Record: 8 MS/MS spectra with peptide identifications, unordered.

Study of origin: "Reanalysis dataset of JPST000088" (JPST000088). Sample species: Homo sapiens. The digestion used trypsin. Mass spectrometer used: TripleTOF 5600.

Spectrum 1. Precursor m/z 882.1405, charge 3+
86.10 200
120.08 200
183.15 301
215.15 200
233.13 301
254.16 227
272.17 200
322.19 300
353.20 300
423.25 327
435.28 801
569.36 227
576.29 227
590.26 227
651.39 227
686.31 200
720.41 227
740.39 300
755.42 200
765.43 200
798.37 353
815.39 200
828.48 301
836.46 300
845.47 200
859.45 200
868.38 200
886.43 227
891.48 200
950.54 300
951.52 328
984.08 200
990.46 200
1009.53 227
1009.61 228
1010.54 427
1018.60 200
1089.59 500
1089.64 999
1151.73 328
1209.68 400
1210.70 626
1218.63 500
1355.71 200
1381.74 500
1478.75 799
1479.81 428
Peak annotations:
y_6 828.48
y_9 1089.59
y_10 1218.63
y_12 1478.75
b_3 322.19
b_9 950.54
imm. F 120.08
Top hit: IHALITGPFDTPYEGGFFLFVFR
ID confidence: high
Close rivals: none found
Elemental formula: C131H182N28O31 | Precursor error: +17.8 ppm | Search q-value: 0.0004 | Protein's organism: Homo sapiens | Precursor neutral mass: 2643.400 Da

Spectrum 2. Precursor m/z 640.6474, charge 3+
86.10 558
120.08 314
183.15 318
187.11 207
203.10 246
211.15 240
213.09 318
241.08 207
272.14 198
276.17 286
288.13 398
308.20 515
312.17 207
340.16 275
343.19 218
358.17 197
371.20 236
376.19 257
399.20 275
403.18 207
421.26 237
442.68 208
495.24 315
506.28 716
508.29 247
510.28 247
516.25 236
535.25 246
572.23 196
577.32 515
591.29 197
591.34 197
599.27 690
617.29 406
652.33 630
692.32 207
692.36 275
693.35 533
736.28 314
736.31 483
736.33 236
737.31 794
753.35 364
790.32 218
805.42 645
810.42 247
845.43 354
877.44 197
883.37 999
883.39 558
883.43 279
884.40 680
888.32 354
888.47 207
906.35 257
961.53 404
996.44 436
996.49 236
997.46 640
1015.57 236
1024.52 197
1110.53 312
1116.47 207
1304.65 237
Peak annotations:
y_3++ 203.10
y_6 736.31
y_7 883.37
y_8 996.44
y_11++ 652.33
y_15++ 845.43
b_6 617.29
b_2-H2O 213.09
b_4-H2O 399.20
b_6-H2O 599.27
int(PPL) 308.20
imm. L/I 86.10
imm. F 120.08
Top hit: ETVSEAPPLLFSDEEEK
ID confidence: high
Close rivals: none found
Elemental formula: C84H130N18O33 | Precursor error: +8.1 ppm | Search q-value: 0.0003 | Precursor neutral mass: 1918.920 Da

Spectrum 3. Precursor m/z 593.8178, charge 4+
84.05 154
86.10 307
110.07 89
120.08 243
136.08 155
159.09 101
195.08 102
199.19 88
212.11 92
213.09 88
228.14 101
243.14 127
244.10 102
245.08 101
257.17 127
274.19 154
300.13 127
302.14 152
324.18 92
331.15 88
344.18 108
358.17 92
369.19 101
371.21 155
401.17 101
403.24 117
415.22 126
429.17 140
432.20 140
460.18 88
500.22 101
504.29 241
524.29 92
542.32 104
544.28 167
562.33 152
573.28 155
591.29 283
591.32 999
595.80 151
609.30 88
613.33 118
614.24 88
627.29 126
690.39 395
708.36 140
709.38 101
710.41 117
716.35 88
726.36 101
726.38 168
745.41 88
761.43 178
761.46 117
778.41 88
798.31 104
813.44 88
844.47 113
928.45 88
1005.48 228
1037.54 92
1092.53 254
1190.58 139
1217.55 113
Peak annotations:
y_2 274.19
y_3 403.24
y_4 504.29
y_5 591.32
y_6 690.39
y_7 761.43
y_9 1005.48
y_10 1092.53
b_3 302.14
b_4 415.22
y_2-NH3 257.17
b_6-H2O 627.29
b_7-H2O 726.36
int(PSDE) 429.17
imm. L/I 86.10
Top hit: SDVLETVVLINPSDEAVSTEVR
ID confidence: high
Close rivals: none found
Elemental formula: C101H170N26O39 | Precursor error: +12.7 ppm | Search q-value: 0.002 | Protein's organism: Homo sapiens | Precursor neutral mass: 2371.242 Da

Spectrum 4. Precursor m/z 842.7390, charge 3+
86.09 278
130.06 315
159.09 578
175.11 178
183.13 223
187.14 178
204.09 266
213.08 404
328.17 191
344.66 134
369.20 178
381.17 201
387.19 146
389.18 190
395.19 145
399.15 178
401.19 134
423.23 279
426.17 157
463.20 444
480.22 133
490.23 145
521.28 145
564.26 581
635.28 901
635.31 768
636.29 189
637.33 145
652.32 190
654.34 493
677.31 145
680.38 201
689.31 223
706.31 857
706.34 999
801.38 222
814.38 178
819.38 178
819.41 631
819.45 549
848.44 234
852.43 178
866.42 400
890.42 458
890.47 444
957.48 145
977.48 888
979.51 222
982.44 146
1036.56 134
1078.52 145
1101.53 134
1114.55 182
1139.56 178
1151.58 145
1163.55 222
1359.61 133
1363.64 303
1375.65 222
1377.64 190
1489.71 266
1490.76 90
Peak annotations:
y_3 463.20
y_4 564.26
y_6 706.34
y_7 819.41
y_9 977.48
y_10 1163.55
y_12 1375.65
b_9 866.42
b_12 1151.58
b_14 1363.64
y_6-NH3 689.31
y_6-H2O++ 344.66
y_18-H2O++ 957.48
b_5-H2O 480.22
int(LPDP) 423.23
Top hit: GDLPDPIGTGLDPDWSAIAATQC(cam)R
ID confidence: high
Close rivals: none found
Elemental formula: C108H168N30O38S | Precursor error: +3.8 ppm | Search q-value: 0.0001 | Protein's organism: Homo sapiens | Precursor neutral mass: 2525.195 Da

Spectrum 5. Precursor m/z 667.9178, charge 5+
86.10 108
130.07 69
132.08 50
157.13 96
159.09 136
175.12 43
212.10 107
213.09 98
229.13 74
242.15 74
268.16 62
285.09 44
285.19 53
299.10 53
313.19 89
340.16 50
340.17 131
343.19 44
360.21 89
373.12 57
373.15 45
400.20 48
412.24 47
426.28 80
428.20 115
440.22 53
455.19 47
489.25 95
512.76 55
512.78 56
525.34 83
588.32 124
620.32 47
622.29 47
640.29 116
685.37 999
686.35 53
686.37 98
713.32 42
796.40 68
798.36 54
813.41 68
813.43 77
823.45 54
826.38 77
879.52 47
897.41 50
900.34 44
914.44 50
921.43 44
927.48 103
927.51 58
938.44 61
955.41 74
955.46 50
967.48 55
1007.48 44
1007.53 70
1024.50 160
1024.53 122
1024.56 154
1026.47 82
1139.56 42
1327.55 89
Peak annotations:
y_1 175.12
y_4 489.25
y_5 588.32
y_6 685.37
y_6++ 343.19
y_7 813.41
y_8 927.48
y_9 1024.53
y_9++ 512.76
b_3 242.15
b_4 313.19
b_6 525.34
b_9 914.44
b_12 1139.56
y_2-NH3 229.13
y_7-NH3 796.40
y_9-NH3 1007.48
b_9-NH3 897.41
b_10-H2O 967.48
a_2 157.13
a_4 285.19
int(PN) 212.10
int(PD) 213.09
int(C(cam)PD) 373.12
int(PGLC(cam)) 428.20
int(DPNQ) 455.19
int(PGLC(cam)PD) 640.29
imm. L/I 86.10
imm. W 159.09
Top hit: ALGALVDNC(cam)APGLC(cam)PDWEAWDPNQPVENAR
ID confidence: high
Close rivals: none found
Elemental formula: C144H215N41O47S2 | Precursor error: +11.7 ppm | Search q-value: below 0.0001 | Protein's organism: Homo sapiens | Precursor neutral mass: 3334.553 Da

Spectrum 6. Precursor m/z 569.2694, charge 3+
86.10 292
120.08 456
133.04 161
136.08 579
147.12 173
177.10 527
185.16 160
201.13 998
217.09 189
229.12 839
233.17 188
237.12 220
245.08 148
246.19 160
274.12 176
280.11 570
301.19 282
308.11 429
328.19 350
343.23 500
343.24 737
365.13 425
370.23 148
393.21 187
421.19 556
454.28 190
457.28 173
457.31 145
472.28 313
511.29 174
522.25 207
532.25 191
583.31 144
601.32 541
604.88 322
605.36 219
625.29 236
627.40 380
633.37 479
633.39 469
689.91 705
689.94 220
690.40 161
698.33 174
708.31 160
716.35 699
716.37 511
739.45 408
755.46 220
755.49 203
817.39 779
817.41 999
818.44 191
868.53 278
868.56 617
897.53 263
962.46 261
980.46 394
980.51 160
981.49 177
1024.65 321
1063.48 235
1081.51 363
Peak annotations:
y_1 147.12
y_3 343.24
y_4 472.28
y_5 601.32
y_6 716.35
y_7 817.39
y_8 980.46
y_9 1081.51
b_3 365.13
b_5 625.29
y_4-H2O 454.28
y_5-H2O 583.31
y_6-H2O 698.33
y_8-H2O 962.46
y_9-H2O 1063.48
y_9-H2O++ 532.25
b_6-H2O 708.31
a_2 177.10
int(C(cam)FI) 421.19
imm. L/I 86.10
imm. F 120.08
imm. C(cam) 133.04
imm. Y 136.08
Top hit: GFC(cam)FITYTDEEPVK
ID confidence: very high
Close rivals: none found
Elemental formula: C78H112N16O25S | Precursor error: +9.3 ppm | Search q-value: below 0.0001 | Protein's organism: Homo sapiens | Precursor neutral mass: 1704.786 Da

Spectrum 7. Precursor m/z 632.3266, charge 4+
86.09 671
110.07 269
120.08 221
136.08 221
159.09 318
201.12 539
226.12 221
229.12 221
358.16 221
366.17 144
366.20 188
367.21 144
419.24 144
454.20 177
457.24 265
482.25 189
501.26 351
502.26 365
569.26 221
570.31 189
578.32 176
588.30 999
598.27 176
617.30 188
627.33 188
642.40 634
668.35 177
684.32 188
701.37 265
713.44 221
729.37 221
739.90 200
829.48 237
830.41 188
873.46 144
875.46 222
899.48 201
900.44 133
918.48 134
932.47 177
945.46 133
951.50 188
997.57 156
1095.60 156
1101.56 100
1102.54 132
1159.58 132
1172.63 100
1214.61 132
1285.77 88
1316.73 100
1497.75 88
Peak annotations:
y_4 501.26
y_5 588.30
y_6 701.37
y_16++ 899.48
b_2 229.12
b_6 729.37
b_7 830.41
b_10 1159.58
y_8-NH3 900.44
b_5-H2O 598.27
a_2 201.12
imm. L/I 86.09
imm. H 110.07
imm. Y 136.08
Top hit: EVHSYLTDTLHSLISELSPQEK
ID confidence: high
Close rivals: none found
Elemental formula: C111H176N28O39 | Precursor error: +4.9 ppm | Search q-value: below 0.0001 | Protein's organism: Homo sapiens | Precursor neutral mass: 2525.277 Da

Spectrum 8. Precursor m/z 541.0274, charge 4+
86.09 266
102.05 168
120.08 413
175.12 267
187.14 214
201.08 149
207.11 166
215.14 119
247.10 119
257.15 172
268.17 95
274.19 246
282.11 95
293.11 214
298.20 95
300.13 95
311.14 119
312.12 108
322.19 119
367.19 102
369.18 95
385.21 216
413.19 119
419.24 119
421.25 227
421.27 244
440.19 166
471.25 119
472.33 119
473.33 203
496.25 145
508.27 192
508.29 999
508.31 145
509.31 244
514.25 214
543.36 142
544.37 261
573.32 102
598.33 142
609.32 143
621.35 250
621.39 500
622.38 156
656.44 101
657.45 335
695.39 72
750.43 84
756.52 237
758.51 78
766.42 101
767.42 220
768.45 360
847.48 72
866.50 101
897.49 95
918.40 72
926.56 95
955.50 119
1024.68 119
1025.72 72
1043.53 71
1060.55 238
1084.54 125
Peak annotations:
y_1 175.12
y_2 274.19
y_3 421.27
y_4 508.29
y_6 768.45
y_7 897.49
y_8 1060.55
y_6-H2O 750.43
y_8-NH3 1043.53
b_5-H2O 514.25
b_10-NH3 1084.54
a_1 102.05
imm. F 120.08
Top hit: ESTITLQQAEYEFLSFVR
ID confidence: high
Close rivals: none found
Elemental formula: C98H149N23O32 | Precursor error: +3.0 ppm | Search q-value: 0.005 | Protein's organism: Homo sapiens | Precursor neutral mass: 2160.080 Da